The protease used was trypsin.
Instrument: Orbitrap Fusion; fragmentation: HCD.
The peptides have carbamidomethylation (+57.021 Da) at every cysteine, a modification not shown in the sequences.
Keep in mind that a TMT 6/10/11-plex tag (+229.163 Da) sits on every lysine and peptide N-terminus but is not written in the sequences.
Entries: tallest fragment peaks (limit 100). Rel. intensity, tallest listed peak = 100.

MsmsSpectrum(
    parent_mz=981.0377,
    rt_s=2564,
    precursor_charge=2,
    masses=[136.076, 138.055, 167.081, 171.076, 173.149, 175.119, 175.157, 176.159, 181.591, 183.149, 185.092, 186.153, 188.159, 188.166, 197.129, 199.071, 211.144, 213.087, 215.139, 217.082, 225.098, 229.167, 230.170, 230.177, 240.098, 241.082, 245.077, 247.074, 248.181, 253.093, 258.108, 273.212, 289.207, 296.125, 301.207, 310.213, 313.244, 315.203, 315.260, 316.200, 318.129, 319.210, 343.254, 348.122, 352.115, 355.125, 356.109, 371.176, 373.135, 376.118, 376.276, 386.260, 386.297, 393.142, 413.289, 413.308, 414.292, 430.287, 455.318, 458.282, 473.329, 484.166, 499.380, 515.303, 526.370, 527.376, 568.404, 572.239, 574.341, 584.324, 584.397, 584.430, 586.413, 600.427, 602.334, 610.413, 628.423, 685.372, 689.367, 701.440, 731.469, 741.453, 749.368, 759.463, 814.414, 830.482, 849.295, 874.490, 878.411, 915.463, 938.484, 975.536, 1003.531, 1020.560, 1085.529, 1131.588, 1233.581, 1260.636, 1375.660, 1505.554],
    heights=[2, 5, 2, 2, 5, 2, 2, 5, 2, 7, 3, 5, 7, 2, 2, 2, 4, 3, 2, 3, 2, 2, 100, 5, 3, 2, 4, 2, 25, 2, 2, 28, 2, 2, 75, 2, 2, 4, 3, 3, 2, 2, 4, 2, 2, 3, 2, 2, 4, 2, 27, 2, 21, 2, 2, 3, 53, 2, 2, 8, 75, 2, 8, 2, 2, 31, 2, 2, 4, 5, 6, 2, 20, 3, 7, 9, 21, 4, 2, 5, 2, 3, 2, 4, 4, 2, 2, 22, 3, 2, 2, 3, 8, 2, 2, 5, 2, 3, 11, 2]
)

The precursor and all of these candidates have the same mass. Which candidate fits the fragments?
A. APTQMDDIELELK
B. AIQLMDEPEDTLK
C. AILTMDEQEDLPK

C - AILTMDEQEDLPK. Series b and y, matched ions: 3 for A, 3 for B and 15 for C.

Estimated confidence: 0.99
Interpreted peaks:
* 183.149 = int. LP-CO
* 197.129 = int. LT-H2O
* 211.144 = int. LP
* 215.139 = int. LT
* 217.082 = int. DE-CO
* 230.170 = whole tag
* 240.098 = int. EQ-H2O
* 245.077 = int. DE
* 247.074 = int. MD
* 258.108 = int. EQ
* 273.212 = a1
* 301.207 = b1
* 348.122 = int. TMD
* 355.125 = int. DEQ-H2O
* 373.135 = int. DEQ
* 376.118 = int. MDE
* 376.276 = y1
* 386.297 = a2
* 414.292 = b2
* 455.318 = y2-H2O
* 473.329 = y2
* 499.380 = a3
* 527.376 = b3
* 568.404 = y3-H2O
* 586.413 = y3
* 600.427 = a4
* 610.413 = b4-H2O
* 628.423 = b4
* 701.440 = y4
* 731.469 = a5
* 741.453 = b5-H2O
* 759.463 = b5
* 830.482 = y5
* 874.490 = b6
* 975.536 = a7
* 1003.531 = b7
* 1131.588 = b8
* 1260.636 = b9
* 1375.660 = b10